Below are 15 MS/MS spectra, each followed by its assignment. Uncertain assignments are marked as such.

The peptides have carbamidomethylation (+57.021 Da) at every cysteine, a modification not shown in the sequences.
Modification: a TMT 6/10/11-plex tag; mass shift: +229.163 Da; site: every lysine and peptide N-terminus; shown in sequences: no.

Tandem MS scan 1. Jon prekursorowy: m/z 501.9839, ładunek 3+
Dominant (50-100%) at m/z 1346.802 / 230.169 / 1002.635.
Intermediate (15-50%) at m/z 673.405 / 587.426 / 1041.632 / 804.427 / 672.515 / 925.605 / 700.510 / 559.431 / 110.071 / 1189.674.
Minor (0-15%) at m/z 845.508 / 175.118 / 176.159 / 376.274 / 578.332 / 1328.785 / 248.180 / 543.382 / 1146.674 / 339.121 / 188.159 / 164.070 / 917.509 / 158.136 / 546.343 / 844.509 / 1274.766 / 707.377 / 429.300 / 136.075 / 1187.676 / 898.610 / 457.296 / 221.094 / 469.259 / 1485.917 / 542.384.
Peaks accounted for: {"376.27": "y1 +K", "578.33": "y3 +DS", "707.38": "y4 +E", "804.43": "y5 +P", "917.51": "y6 +L", "587.43": "b1 +K", "700.51": "b2 +L", "1041.63": "b5 +PED", "559.43": "a1", "672.52": "a2", "230.17": "tag ion"}
Sequence: KLPEDSK 0.95
Calculated monoisotopic mass: 1502.9277 Da
Matched intensity: 40%
Residues the ladder does not order: none

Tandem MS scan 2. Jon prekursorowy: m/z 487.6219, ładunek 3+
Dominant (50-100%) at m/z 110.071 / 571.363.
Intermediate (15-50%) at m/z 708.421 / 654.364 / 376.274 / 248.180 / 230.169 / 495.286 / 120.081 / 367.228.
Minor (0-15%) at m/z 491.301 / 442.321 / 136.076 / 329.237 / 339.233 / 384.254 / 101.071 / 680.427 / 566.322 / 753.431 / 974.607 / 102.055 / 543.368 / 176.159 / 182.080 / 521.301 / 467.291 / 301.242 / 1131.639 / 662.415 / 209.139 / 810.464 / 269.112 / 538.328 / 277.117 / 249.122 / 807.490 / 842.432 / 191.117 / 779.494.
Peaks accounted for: {"376.27": "y1 +K", "491.30": "y2 +D", "654.36": "y3 +Y", "753.43": "y4 +V", "329.24": "b1 +V", "442.32": "b2 +I", "571.36": "b3 +E", "708.42": "b4 +H", "807.49": "b5 +V", "301.24": "a1", "543.37": "a3", "680.43": "a4", "779.49": "a5", "102.06": "imm(E)", "110.07": "imm(H)", "136.08": "imm(Y)", "230.17": "tag ion"}
Sequence: VIEHVYDK 0.98
Calculated monoisotopic mass: 1459.8441 Da
Matched intensity: 70%
Residues the ladder does not order: none

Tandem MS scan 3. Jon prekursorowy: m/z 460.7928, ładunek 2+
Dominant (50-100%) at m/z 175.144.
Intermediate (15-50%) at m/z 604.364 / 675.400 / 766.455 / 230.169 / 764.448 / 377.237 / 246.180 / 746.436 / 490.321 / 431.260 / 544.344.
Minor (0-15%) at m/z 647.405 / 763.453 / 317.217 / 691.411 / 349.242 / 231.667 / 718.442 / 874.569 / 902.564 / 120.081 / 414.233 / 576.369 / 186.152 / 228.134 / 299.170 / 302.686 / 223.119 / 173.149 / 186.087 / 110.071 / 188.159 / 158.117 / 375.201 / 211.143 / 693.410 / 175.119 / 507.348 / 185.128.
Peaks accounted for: none
Sequence: unknown

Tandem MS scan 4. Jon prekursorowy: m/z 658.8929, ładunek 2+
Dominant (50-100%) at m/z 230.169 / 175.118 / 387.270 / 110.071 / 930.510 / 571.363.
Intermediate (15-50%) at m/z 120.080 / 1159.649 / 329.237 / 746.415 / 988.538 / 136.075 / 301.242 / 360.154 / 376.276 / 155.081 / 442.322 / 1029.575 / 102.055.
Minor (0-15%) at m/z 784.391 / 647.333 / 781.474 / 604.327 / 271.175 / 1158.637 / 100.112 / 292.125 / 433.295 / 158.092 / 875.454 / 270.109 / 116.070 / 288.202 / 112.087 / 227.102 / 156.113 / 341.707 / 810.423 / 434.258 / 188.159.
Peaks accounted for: {"175.12": "y1 +R", "288.20": "y2 +I", "387.27": "y3 +V", "746.42": "y6 +PFD", "875.45": "y7 +E", "988.54": "y8 +I", "329.24": "b1 +V", "442.32": "b2 +I", "571.36": "b3 +E", "930.51": "b6 +PFD", "1029.58": "b7 +V", "158.09": "y1-NH3", "271.18": "y2-NH3", "301.24": "a1", "227.10": "int. EP", "360.15": "int. PFD", "102.06": "imm(E)", "112.09": "imm(R-NH3)", "120.08": "imm(F)", "230.17": "tag ion"}
Sequence: VIEPFDVIR 0.90
Calculated monoisotopic mass: 1315.7703 Da
Matched intensity: 68%
Residues the ladder does not order: P4-D6

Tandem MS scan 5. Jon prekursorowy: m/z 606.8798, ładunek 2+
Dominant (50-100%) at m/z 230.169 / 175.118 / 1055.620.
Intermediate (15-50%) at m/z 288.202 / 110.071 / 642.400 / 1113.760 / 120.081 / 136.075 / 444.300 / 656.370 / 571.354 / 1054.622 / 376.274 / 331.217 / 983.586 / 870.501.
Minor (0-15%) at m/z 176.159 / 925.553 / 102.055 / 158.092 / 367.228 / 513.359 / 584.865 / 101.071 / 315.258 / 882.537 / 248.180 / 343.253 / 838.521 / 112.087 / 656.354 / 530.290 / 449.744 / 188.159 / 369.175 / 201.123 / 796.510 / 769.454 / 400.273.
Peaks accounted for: {"175.12": "y1 +R", "571.35": "y5", "870.50": "y8 +GLE", "343.25": "b1 +L", "400.27": "b2 +G", "513.36": "b3 +L", "642.40": "b4 +E", "838.52": "b6 +PV", "158.09": "y1-NH3", "315.26": "a1", "102.06": "imm(E)", "112.09": "imm(R-NH3)", "230.17": "tag ion"}
Sequence: LGLEPVTVR 0.85
Calculated monoisotopic mass: 1211.7441 Da
Matched intensity: 39%
Residues the ladder does not order: P5-V6, T7-V8

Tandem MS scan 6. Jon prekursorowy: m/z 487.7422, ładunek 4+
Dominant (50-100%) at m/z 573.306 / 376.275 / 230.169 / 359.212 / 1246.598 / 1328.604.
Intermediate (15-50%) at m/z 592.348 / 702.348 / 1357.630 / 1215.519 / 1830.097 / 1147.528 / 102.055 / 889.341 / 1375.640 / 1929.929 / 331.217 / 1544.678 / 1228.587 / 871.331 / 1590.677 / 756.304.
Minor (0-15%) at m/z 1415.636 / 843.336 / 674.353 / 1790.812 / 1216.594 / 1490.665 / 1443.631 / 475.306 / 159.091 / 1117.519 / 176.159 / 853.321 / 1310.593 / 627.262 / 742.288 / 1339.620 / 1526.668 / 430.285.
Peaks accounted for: none
Sequence: no peptide assigned

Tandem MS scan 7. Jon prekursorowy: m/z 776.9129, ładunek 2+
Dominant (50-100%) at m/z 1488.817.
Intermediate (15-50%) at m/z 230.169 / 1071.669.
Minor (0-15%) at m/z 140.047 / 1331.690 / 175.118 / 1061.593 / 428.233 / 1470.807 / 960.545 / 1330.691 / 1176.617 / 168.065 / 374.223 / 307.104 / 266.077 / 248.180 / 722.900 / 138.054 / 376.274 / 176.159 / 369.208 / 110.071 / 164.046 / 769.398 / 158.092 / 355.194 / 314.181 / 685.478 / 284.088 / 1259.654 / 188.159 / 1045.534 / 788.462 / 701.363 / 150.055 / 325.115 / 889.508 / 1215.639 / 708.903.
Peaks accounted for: {"175.12": "y1 +R", "788.46": "y8", "889.51": "y9 +T", "960.55": "y10 +A", "1061.59": "y11 +T", "1176.62": "y12 +D", "158.09": "y1-NH3", "314.18": "y3-NH3", "428.23": "b2-CH4SO", "701.36": "b5-CH4SO", "1045.53": "b9-CH4SO", "1215.64": "b11-CH4SO", "230.17": "tag ion"}
Sequence: M[Oxidation]DTATLSGSLGVR 0.90
Calculated monoisotopic mass: 1551.8129 Da
Matched intensity: 23%
Residues the ladder does not order: L6-V12

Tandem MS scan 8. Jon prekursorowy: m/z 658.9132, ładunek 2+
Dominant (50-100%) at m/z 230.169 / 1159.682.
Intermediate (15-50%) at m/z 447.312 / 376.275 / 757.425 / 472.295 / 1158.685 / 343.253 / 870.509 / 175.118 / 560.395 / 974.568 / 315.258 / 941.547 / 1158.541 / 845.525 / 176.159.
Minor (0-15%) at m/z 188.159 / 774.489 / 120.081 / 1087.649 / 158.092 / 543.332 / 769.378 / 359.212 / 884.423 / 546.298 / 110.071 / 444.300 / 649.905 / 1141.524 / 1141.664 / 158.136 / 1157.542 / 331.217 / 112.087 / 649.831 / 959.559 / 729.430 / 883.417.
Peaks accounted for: {"376.28": "y1 +K", "447.31": "y2 +A", "560.40": "y3 +L", "774.49": "y5 +DV", "845.53": "y6 +A", "974.57": "y7 +E", "343.25": "b1 +L", "472.30": "b2 +E", "543.33": "b3 +A", "757.43": "b5 +DV", "870.51": "b6 +L", "941.55": "b7 +A", "315.26": "a1", "444.30": "a2", "729.43": "a5", "649.91": "p-H2O²⁺", "230.17": "tag ion"}
Sequence: LEADVLAK 0.85
Calculated monoisotopic mass: 1315.8117 Da
Matched intensity: 58%
Residues the ladder does not order: D4-V5

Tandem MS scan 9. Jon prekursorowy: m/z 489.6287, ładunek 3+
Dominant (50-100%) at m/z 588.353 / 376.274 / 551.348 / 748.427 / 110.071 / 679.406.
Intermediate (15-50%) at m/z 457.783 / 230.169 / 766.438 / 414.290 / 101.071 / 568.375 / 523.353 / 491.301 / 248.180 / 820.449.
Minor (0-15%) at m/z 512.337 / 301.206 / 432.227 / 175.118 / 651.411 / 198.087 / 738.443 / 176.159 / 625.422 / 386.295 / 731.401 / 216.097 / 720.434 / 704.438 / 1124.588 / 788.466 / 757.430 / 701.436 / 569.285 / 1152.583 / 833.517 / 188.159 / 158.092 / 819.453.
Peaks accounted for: {"376.27": "y1 +K", "491.30": "y2 +D", "588.35": "y3 +P", "701.44": "y4 +I", "788.47": "y5 +S", "301.21": "b1 +A", "414.29": "b2 +L", "551.35": "b3 +H", "679.41": "b4 +Q", "766.44": "b5 +S", "748.43": "b5-H2O", "386.30": "a2", "523.35": "a3", "651.41": "a4", "738.44": "a5", "198.09": "int. QS-H2O", "216.10": "int. QS", "101.07": "imm(Q)", "110.07": "imm(H)", "230.17": "tag ion"}
Sequence: ALHQSIPDK 0.99
Calculated monoisotopic mass: 1465.8659 Da
Matched intensity: 77%
Residues the ladder does not order: none

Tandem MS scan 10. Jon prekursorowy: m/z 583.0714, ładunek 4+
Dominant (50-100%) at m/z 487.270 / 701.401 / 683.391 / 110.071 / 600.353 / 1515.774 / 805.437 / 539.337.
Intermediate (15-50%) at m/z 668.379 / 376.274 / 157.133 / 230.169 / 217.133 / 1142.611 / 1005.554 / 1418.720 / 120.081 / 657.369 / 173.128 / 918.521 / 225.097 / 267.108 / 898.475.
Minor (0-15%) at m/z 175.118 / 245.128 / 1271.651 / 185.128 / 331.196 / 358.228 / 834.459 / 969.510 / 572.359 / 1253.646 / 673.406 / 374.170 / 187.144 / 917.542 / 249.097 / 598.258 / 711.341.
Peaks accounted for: {"376.27": "y1 +K", "539.34": "y2 +Y", "668.38": "y3 +E", "805.44": "y4 +H", "918.52": "y5 +L", "1005.55": "y6 +S", "1142.61": "y7 +H", "1271.65": "y8 +E", "1418.72": "y9 +F", "1515.77": "y10 +P", "358.23": "b2 +GA", "487.27": "b3 +E", "600.35": "b4 +I", "701.40": "b5 +T", "1253.65": "y8-H2O", "683.39": "b5-H2O", "572.36": "a4", "673.41": "a5", "217.13": "int. PF-CO", "225.10": "int. HS", "245.13": "int. PF", "249.10": "int. EH-H2O", "267.11": "int. EH", "374.17": "int. PFE", "598.26": "int. PFEHS", "711.34": "int. PFEHSL", "110.07": "imm(H)", "120.08": "imm(F)", "230.17": "tag ion"}
Sequence: GAEITIPFEHSLHEYK 0.99
Calculated monoisotopic mass: 2328.2520 Da
Matched intensity: 86%
Residues the ladder does not order: G1-A2

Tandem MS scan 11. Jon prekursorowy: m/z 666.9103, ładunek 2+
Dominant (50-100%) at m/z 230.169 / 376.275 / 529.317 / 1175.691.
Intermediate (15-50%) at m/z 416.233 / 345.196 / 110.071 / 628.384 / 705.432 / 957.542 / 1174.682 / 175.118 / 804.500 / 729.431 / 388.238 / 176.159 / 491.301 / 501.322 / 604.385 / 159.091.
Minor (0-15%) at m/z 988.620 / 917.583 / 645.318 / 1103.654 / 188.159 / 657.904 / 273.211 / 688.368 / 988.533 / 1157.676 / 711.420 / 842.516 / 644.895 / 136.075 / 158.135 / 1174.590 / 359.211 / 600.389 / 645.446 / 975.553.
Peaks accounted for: none
Sequence: unknown

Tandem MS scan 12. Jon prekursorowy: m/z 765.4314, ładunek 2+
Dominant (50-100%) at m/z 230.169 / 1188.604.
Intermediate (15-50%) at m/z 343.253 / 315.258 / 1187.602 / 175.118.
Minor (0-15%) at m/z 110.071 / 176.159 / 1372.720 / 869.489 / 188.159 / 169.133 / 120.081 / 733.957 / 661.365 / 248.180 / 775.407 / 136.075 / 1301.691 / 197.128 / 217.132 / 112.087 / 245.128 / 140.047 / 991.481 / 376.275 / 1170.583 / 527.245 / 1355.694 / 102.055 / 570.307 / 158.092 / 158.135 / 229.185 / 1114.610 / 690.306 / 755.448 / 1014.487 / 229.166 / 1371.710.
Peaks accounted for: none
Sequence: no confident match

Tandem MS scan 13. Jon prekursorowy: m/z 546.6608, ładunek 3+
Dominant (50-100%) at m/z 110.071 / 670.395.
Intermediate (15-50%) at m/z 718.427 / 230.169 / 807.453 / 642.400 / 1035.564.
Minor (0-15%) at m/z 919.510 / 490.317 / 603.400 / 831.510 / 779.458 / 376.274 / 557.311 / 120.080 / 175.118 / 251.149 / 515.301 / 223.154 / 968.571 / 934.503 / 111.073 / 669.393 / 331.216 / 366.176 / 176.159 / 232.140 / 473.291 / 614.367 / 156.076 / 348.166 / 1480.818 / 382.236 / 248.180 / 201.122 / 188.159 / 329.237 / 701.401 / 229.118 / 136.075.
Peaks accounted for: {"376.27": "y1 +K", "490.32": "y2 +N", "603.40": "y3 +L", "718.43": "y4 +D", "831.51": "y5 +L", "968.57": "y6 +H", "331.22": "b1 +T", "557.31": "b3 +EP", "670.40": "b4 +L", "807.45": "b5 +H", "1035.56": "b7 +LD", "473.29": "y2-NH3", "701.40": "y4-NH3", "642.40": "a4", "779.46": "a5", "201.12": "int. LD-CO", "223.15": "int. LH-CO", "229.12": "int. LD", "251.15": "int. LH", "366.18": "int. HLD", "110.07": "imm(H)", "230.17": "tag ion", "111.07": "imm(H)+i"}
Sequence: TEPLHLDLNK 0.99
Calculated monoisotopic mass: 1636.9554 Da
Matched intensity: 86%
Residues the ladder does not order: E2-P3

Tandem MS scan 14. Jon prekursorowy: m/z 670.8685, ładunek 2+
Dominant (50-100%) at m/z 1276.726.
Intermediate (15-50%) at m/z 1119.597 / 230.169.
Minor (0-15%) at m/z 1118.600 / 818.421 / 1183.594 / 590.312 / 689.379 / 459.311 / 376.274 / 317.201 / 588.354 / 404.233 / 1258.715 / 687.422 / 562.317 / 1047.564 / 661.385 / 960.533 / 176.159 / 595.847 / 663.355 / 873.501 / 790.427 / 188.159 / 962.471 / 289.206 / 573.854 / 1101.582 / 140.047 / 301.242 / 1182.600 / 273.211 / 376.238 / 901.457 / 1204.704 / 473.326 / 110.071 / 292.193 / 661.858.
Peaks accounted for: {"376.27": "y1 +K", "473.33": "y2 +P", "317.20": "b1 +S", "289.21": "a1", "404.23": "a2", "661.86": "p-H2O²⁺", "230.17": "tag ion"}
Sequence: SDYLCPK 0.25

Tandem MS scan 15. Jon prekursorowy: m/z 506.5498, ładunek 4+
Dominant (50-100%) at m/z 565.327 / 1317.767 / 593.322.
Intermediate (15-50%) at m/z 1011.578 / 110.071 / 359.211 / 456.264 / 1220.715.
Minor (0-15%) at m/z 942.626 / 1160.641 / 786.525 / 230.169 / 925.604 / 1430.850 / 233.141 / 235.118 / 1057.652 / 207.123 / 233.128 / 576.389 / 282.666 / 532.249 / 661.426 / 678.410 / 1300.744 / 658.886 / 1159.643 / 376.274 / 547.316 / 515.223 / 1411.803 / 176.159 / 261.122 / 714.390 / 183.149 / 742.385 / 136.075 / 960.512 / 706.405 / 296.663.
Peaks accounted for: {"376.27": "y1 +K", "576.39": "y3 +LS", "786.53": "y5 +PI", "942.63": "y6 +R", "1057.65": "y7 +D", "1220.72": "y8 +Y", "1317.77": "y9 +P", "1430.85": "y10 +L", "359.21": "b1 +E", "456.26": "b2 +P", "593.32": "b3 +H", "706.41": "b4 +L", "925.60": "y6-NH3", "1300.74": "y9-NH3", "565.33": "a3", "678.41": "a4", "207.12": "int. PH-CO", "233.13": "int. PY-CO", "235.12": "int. PH", "261.12": "int. PY", "532.25": "int. PYDR", "742.39": "int. PYDRPI", "110.07": "imm(H)", "136.08": "imm(Y)", "230.17": "tag ion"}
Sequence: EPHLPYDRPILSK 0.99
Calculated monoisotopic mass: 2022.1668 Da
Matched intensity: 84%
Residues the ladder does not order: P9-I10, L11-S12

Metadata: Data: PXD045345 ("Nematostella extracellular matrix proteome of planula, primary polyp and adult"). The sample was obtained from Nematostella vectensis. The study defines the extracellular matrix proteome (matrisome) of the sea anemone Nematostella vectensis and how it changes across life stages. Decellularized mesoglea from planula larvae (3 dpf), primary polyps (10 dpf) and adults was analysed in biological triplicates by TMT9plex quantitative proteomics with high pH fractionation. The protein sample was treated with trypsin for digestion. The peptides were measured on Q Exactive.